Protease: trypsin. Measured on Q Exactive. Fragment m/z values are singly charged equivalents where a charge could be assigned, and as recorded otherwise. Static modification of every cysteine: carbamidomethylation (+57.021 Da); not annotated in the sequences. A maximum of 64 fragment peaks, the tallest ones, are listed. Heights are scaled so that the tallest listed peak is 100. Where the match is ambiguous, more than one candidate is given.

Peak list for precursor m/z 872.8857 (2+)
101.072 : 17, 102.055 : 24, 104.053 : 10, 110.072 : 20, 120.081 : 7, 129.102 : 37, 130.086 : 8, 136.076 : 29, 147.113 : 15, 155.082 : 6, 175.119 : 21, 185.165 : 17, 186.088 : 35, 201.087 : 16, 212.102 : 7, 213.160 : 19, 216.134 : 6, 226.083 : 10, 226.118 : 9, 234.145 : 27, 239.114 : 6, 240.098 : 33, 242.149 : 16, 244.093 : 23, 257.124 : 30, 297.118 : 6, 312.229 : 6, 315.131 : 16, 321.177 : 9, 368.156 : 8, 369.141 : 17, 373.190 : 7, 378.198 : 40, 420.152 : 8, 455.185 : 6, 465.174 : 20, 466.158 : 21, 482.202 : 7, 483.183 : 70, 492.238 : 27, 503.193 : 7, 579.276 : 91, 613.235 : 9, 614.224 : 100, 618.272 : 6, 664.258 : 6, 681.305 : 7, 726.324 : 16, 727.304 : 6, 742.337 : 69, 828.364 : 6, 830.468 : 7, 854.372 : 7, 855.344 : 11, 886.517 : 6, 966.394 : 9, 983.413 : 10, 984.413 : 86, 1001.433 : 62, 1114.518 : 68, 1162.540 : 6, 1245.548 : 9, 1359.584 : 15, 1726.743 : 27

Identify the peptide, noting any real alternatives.
QGAENMIQMYSNGSSK (0.99)

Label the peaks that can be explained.
101.072 [a1], 102.055 [E immonium], 104.053 [M immonium], 129.102 [y1-H2O], 130.086 [y1-NH3], 136.076 [Y immonium], 147.113 [y1], 186.088 [b2], 201.087 [int AE], 216.134 [y2-H2O], 226.083 [int EN-H2O], 234.145 [y2], 239.114 [b3-H2O], 240.098 [b3-NH3], 242.149 [int IQ], 244.093 [int EN], 257.124 [b3], 297.118 [int AEN-H2O], 315.131 [int AEN], 321.177 [y3], 368.156 [b4-H2O], 369.141 [b4-NH3], 373.190 [int MIQ], 378.198 [y4], 482.202 [b5-H2O], 483.183 [b5-NH3], 492.238 [y5], 579.276 [y6], 613.235 [b6-H2O], 614.224 [b6-NH3], 726.324 [b7-H2O], 727.304 [b7-NH3], 742.337 [y7], 854.372 [b8-H2O], 983.413 [y9-H2O], 984.413 [y9-NH3], 1001.433 [y9], 1114.518 [y10], 1245.548 [y11], 1359.584 [y12]

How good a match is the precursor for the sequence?
The theoretical value, m/z 872.8851, yields a relative error of +0.7 ppm.